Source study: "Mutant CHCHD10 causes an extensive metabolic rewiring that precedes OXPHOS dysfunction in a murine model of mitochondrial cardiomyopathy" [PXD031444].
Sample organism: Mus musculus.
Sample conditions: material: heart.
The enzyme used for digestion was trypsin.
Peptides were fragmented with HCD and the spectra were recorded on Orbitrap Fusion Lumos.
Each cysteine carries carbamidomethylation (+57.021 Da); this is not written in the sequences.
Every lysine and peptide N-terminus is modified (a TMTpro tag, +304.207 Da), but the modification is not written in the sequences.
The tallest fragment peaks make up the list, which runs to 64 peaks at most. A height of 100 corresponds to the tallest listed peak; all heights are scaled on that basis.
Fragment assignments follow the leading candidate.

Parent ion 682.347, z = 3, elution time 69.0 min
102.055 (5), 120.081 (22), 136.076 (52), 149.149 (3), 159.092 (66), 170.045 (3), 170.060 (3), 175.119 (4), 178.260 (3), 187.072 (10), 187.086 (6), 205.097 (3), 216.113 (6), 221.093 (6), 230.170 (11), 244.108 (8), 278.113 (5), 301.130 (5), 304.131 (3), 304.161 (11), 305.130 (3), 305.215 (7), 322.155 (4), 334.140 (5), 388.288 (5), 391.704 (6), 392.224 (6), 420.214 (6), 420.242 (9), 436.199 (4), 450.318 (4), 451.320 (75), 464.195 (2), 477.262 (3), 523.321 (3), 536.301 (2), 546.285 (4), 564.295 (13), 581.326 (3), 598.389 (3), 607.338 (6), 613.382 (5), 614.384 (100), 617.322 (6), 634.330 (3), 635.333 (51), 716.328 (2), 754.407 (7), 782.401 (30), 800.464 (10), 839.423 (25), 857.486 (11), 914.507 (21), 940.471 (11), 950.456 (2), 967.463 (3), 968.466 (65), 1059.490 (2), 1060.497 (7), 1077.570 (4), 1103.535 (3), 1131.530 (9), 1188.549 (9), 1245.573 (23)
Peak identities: 102.055 = Imm-E | 120.081 = Imm-F | 136.076 = Imm-Y | 159.092 = Imm-W | 187.072 = int(GE) | 205.097 = int(FG) | 216.113 = int(GW-CO) | 221.093 = int(YG) | 244.108 = int(GW) | 278.113 = int(YGG) | 301.130 = int(GGW) | 305.215 = whole tag | 334.140 = int(FGE) | 392.224 = y3-NH3 2+ | 420.242 = b1 | 451.320 = y1 | 464.195 = int(YGGW) | 477.262 = b2 | 536.301 = a3 | 546.285 = b3-H2O | 564.295 = b3 | 607.338 = a4 | 614.384 = y2 | 617.322 = b4-H2O | 635.333 = b4 | 754.407 = a5 | 782.401 = b5 | 800.464 = y3 | 839.423 = b6 | 857.486 = y4 | 914.507 = y5 | 940.471 = a7 | 950.456 = b7-H2O | 968.466 = b7 | 1077.570 = y6 | 1103.535 = a8 | 1131.530 = b8 | 1188.549 = b9 | 1245.573 = b10
Hits: {"DGSAFGEYGGWYK": 0.99}
Modifications: only the fixed ones; Elemental formula: C83[13C]14H135N17[15N]4O27; Calculated monoisotopic mass: 2044.0187 Da; Bonds covered: 12 of 12; Source protein: Kinesin light chain 1 (Klc1, O88447); Protein positions: 441-453; Observed mass: 2044.019 Da; Residues whose order the peaks leave open: none